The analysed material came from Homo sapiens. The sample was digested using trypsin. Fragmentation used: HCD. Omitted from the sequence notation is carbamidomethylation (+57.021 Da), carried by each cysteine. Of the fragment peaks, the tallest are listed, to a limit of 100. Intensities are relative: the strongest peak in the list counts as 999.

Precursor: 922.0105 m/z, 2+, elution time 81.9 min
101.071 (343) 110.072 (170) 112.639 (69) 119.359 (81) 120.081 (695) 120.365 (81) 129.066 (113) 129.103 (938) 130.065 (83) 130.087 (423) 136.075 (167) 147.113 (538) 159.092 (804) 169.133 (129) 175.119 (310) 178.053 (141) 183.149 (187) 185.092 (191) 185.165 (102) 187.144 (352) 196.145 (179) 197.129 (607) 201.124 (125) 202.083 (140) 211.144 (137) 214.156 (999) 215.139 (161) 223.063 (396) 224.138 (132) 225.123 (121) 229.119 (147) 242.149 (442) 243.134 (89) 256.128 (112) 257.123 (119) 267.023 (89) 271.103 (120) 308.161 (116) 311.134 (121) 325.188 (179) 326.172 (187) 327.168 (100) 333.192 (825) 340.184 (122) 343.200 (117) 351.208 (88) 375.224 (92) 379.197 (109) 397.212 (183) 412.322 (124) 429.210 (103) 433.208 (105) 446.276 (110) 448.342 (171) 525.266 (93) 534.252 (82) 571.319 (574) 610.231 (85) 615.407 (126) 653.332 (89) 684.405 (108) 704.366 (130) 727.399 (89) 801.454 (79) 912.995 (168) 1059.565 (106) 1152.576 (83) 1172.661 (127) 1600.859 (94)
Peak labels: 147.113 is y1 +K; 333.192 is y2 +W; 446.276 is y3 +L; 704.366 is y5 +EE; 1059.565 is y8 +NKL; 1172.661 is y9 +I; 1600.859 is y13; 242.149 is b2 +QI; 343.200 is b3 +T; 129.103 is y1-H2O; 130.087 is y1-NH3; 224.138 is b2-H2O; 225.123 is b2-NH3; 325.188 is b3-H2O; 326.172 is b3-NH3; 397.212 is b4-NH3; 525.266 is b5-NH3; 653.332 is b6-NH3; 101.071 is a1; 214.156 is a2; 912.995 is prec-NH3++; 187.144 is internal IT-CO; 197.129 is internal IT-H2O; 215.139 is internal IT; 243.134 is internal LE; 257.123 is internal QQ; 429.210 is internal ELW; 159.092 is imm(W)
Best match: QITAQQINKLEELWK selected as M+1 [0.90]
Theoretical neutral mass: 1841.0047 Da
Share of listed intensity explained: 58%
Bond coverage: 8 of 14
Order taken from the database: Q1-I2, A4-Q6, N8-L10